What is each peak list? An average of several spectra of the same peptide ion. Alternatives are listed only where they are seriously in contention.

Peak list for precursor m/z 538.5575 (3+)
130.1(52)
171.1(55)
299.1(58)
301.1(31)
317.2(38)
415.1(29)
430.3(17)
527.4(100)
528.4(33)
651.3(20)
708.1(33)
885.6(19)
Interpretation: TDDS[Phospho]DDDDKPLGLK (confidence 65%) or T[Phospho]DDSDDDDKPLGLK (confidence 20%)
Labelled peaks, assuming the first: 527.4 -> y5, 299.1 -> y3-18, 317.2 -> y3, 528.4 -> y5+i, 708.1 -> y13-98(2+), 885.6 -> y8, 430.3 -> y4

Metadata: The analysed material came from Zea mays. The fragmentation method was HCD. The fragment scans are low resolution (about ±0.5 m/z).